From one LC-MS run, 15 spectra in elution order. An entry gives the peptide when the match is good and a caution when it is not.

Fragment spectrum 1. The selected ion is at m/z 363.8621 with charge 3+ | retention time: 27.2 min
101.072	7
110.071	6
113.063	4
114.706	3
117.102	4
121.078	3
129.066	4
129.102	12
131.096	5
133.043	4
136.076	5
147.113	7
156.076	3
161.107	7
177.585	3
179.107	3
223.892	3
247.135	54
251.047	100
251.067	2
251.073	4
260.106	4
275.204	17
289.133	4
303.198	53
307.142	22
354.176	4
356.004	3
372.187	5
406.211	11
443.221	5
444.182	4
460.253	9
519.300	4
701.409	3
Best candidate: KDQAQIVC[+57.0215]K
Conf.: 90%
Assignments: 101.072 = imm. Q | 129.102 = y1-18 | 133.043 = imm. C(cam) | 147.113 = y1 | 289.133 = y2-18 | 307.142 = y2 | 354.176 = b3-18 | 372.187 = b3 | 406.211 = y3 | 443.221 = b4 | 519.300 = y4

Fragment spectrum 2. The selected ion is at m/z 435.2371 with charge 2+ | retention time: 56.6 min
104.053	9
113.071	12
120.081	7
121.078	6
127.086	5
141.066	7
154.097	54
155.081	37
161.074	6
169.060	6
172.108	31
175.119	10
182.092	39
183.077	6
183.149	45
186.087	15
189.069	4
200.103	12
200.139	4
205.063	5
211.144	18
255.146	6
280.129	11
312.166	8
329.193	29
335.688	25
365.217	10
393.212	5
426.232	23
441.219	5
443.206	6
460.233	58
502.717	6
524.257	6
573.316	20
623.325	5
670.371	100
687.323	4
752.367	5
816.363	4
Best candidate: QAPIMGPR
Conf.: 99%
Assignments: 104.053 = imm. M | 127.086 = int. GP-28 | 155.081 = int. GP | 161.074 = int. MG-28 | 172.108 = a2 | 175.119 = y1 | 182.092 = b2-18 | 183.077 = b2-17 | 183.149 = int. PI-28 | 189.069 = int. MG | 200.103 = b2 | 211.144 = int. PI | 255.146 = y2-17 | 280.129 = b3-17 | 312.166 = y3-17 | 329.193 = y3 | 335.688 = y6(2+) | 393.212 = b4-17 | 426.232 = parent-18(2+) | 443.206 = y4-17 | 460.233 = y4 | 524.257 = b5-17 | 573.316 = y5 | 670.371 = y6

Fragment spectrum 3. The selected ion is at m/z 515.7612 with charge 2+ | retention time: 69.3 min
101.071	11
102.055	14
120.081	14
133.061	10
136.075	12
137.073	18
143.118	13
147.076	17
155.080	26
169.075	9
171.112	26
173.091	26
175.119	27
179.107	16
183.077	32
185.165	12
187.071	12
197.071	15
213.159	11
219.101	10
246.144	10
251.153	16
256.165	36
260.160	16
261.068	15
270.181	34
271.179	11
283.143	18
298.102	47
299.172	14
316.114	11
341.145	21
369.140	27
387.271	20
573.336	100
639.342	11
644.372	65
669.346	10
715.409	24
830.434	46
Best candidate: EADAAGEVLR
Conf.: 99%
Assignments: 102.055 = a1 | 173.091 = a2 | 175.119 = y1 | 183.077 = b2-18 | 185.165 = int. VL-28 | 187.071 = int. AD | 213.159 = int. VL | 271.179 = y2-17 | 298.102 = b3-18 | 316.114 = b3 | 369.140 = b4-18 | 387.271 = y3 | 573.336 = y5 | 644.372 = y6 | 715.409 = y7 | 830.434 = y8

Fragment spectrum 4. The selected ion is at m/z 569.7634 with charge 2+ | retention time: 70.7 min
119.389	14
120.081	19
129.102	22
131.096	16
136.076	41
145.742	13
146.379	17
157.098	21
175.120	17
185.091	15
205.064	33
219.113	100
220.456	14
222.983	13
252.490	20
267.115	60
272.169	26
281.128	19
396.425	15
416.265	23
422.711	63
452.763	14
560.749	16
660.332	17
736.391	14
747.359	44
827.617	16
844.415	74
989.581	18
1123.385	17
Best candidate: YMPSEDAAVR
Conf.: 99%
Assignments: 136.076 = imm. Y | 157.098 = int. PS-28 | 175.120 = y1 | 185.091 = int. PS | 267.115 = a2 | 416.265 = y4 | 422.711 = y8(2+) | 560.749 = parent-18(2+) | 660.332 = y6 | 747.359 = y7 | 844.415 = y8

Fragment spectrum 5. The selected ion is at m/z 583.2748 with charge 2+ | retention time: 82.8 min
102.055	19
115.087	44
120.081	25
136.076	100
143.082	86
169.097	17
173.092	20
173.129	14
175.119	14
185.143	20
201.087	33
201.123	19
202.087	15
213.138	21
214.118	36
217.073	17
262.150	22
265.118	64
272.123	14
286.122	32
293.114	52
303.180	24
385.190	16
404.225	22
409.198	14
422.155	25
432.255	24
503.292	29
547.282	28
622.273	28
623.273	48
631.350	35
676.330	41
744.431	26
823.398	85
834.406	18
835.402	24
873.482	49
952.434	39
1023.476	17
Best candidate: AAAEFEDAVSR
Conf.: 90%
Assignments: 102.055 = imm. E | 115.087 = a2 | 120.081 = imm. F | 143.082 = b2 | 175.119 = y1 | 214.118 = b3 | 262.150 = y2 | 272.123 = int. AAE | 432.255 = y4 | 547.282 = y5 | 676.330 = y6 | 823.398 = y7 | 952.434 = y8 | 1023.476 = y9
Apparently also in the isolation window: YEELQVTAGR (2+, m/z 583.30): 293.114 = b2 | 303.180 = y3 | 404.225 = y4 | 422.155 = b3 | 503.292 = y5 | 631.350 = y6 | 744.431 = y7 | 873.482 = y8

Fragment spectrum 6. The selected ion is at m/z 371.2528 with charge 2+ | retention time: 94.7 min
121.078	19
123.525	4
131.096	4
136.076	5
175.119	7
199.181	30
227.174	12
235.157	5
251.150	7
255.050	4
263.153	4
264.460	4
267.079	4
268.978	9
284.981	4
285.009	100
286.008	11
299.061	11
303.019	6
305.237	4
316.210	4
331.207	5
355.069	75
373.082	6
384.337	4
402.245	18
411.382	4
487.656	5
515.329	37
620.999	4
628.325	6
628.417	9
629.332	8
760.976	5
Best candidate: LLIAGVR
Conf.: 65%
Other contenders: IIIAGVR, 35%
Assignments, taking the likeliest candidate: 175.119 = y1 | 199.181 = a2 | 227.174 = b2 | 331.207 = y3 | 402.245 = y4 | 515.329 = y5 | 628.417 = y6

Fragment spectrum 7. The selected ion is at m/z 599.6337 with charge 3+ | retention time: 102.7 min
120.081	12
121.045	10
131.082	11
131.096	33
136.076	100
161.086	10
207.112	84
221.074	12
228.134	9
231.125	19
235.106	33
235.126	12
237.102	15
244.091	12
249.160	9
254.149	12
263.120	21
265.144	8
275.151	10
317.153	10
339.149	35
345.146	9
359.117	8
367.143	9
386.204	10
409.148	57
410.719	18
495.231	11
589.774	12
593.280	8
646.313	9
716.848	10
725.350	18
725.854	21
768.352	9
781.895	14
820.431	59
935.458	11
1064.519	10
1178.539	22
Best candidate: AYISALNEDPEQYRK
Conf.: 99%
Assignments: 136.076 = imm. Y | 207.112 = a2 | 228.134 = int. LN | 235.106 = b2 | 244.091 = int. NE | 359.117 = int. NED | 386.204 = int. SALN | 410.719 = y6(2+) | 589.774 = y9(2+) | 646.313 = y10(2+) | 725.350 = y12(2+) | 725.854 = y12(2+)+i | 781.895 = y13(2+) | 820.431 = y6 | 935.458 = y7 | 1178.539 = y9

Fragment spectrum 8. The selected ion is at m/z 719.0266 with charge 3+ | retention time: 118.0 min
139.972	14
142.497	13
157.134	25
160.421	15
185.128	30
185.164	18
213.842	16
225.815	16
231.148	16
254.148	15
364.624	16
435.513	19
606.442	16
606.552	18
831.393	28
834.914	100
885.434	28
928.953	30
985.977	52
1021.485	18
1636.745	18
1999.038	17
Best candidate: LANSTPLNELRDPEEDSVR
Conf.: 90%
Assignments: 157.134 = a2 | 185.128 = b2 | 831.393 = y7 | 834.914 = y14(2+) | 885.434 = y15(2+) | 928.953 = y16(2+) | 985.977 = y17(2+) | 1021.485 = y18(2+)

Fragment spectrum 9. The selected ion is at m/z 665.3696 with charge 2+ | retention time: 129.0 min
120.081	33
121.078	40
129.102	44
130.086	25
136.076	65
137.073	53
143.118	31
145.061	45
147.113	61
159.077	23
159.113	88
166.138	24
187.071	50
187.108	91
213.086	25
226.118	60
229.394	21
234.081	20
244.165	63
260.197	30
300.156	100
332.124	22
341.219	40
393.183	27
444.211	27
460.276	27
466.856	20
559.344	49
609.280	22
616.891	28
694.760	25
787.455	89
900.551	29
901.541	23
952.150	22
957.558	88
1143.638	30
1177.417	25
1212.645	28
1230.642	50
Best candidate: VSGEGIEVVAEIK
Conf.: 99%
Assignments: 129.102 = y1-18 | 130.086 = y1-17 | 145.061 = int. SG | 147.113 = y1 | 159.077 = int. GE-28 | 159.113 = a2 | 187.071 = int. GE | 187.108 = b2 | 226.118 = b3-18 | 260.197 = y2 | 300.156 = int. EGI | 460.276 = y4 | 559.344 = y5 | 787.455 = y7 | 957.558 = y9 | 1212.645 = y12-18

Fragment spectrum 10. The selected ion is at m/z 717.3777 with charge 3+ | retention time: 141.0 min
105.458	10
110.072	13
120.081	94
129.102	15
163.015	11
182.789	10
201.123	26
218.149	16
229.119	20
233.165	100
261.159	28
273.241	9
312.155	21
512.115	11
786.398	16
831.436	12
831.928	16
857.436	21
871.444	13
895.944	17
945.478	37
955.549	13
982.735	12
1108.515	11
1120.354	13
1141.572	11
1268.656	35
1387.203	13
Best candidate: FIVEAANHPTDPVADEILAK
Conf.: 90%
Assignments: 110.072 = imm. H | 120.081 = imm. F | 129.102 = y1-18 | 201.123 = y2-17 | 218.149 = y2 | 229.119 = int. VE | 233.165 = a2 | 261.159 = b2 | 312.155 = int. DPV | 831.436 = y16(2+) | 895.944 = y17(2+) | 945.478 = y18(2+) | 955.549 = y9 | 1268.656 = y12

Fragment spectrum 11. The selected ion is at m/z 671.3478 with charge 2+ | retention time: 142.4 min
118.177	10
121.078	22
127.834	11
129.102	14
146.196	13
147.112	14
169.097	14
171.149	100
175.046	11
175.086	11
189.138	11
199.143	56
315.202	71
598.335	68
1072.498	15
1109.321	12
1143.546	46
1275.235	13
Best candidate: VVAEDMVPWPAK
Conf.: 90%
Assignments: 129.102 = y1-18 | 147.112 = y1 | 169.097 = int. PA | 171.149 = a2 | 199.143 = b2 | 315.202 = y3 | 598.335 = y5 | 1143.546 = y10

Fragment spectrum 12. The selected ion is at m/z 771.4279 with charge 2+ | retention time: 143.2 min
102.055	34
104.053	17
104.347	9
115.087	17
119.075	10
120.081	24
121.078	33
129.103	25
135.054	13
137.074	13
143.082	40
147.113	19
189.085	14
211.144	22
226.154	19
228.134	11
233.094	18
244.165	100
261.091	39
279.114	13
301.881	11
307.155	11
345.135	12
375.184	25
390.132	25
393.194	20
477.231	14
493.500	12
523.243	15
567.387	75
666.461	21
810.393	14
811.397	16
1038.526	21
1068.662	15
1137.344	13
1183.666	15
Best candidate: AAESDSTTLVPLIPK
Conf.: 90%
Assignments: 102.055 = imm. E | 115.087 = a2 | 129.103 = y1-18 | 143.082 = b2 | 147.113 = y1 | 226.154 = y2-18 | 244.165 = y2 | 567.387 = y5 | 666.461 = y6 | 1068.662 = y10

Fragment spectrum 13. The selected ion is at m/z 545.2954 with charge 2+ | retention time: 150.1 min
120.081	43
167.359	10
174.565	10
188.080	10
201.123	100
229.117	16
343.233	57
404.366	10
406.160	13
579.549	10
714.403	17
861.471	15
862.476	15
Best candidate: DIFEEIPVK
Conf.: 90%
Assignments: 120.081 = imm. F | 201.123 = a2 | 229.117 = b2 | 343.233 = y3 | 406.160 = int. FEE | 714.403 = y6 | 861.471 = y7 | 862.476 = y7+i

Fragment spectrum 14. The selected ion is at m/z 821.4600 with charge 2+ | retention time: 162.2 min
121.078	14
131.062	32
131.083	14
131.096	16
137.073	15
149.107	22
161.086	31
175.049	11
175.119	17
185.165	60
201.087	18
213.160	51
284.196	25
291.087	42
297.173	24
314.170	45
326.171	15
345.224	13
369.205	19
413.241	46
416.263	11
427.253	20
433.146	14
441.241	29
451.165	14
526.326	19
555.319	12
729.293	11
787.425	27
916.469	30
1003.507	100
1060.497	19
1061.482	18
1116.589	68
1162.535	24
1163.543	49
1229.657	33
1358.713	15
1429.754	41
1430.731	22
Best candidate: VIAELLSEEEIAGLR
Conf.: 99%
Assignments: 175.119 = y1 | 185.165 = a2 | 201.087 = int. AE | 213.160 = b2 | 284.196 = b3 | 314.170 = int. IAE | 345.224 = y3 | 413.241 = b4 | 416.263 = y4 | 427.253 = int. IAEL | 526.326 = b5 | 787.425 = y7 | 916.469 = y8 | 1003.507 = y9 | 1116.589 = y10 | 1358.713 = y12 | 1429.754 = y13

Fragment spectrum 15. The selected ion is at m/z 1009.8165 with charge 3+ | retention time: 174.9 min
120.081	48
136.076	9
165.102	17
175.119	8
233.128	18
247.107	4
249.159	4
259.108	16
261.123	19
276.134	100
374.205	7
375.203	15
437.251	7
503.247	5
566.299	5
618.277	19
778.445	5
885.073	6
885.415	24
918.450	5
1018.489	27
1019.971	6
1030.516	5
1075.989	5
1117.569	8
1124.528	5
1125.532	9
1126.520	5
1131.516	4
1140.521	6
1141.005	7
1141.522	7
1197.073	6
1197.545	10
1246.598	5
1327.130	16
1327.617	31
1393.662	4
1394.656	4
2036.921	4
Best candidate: FQVPYLEDPNTGAAMFESHDIVEYVR
Conf.: 99%
Assignments: 120.081 = imm. F | 136.076 = imm. Y | 175.119 = y1 | 233.128 = int. PY-28 | 259.108 = b2-17 | 261.123 = int. PY | 276.134 = b2 | 374.205 = int. PYL | 375.203 = b3 | 437.251 = y3 | 503.247 = int. PYLE | 566.299 = y4 | 618.277 = int. PYLED | 778.445 = y6 | 1018.489 = y18(2+) | 1030.516 = y8 | 1075.989 = y19(2+) | 1117.569 = y9 | 1131.516 = y20-18(2+) | 1140.521 = y20(2+) | 1197.073 = y21(2+) | 1246.598 = y10 | 1327.130 = y23(2+) | 1393.662 = y11 | 1394.656 = y11+i

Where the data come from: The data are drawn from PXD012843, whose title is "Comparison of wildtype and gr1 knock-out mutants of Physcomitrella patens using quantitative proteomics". The sample under study is from Physcomitrium patens. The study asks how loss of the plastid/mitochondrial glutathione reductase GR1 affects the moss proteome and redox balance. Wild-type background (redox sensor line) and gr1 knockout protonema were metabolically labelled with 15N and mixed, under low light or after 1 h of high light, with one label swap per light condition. 15N metabolic labelling of protonema, mill homogenisation, SDS extraction, FASP tryptic digestion; nanoLC C18 50 cm gradient on Q Exactive Plus, positive mode, top-12 HCD data-dependent acquisition. Experimental condition: material: protonema; treatment: low light; mixed genotypes: wild type background (plastid roGFP2 sensor line) and gr1 knockout. Proteolysis: trypsin. Note that fragmentation was by HCD.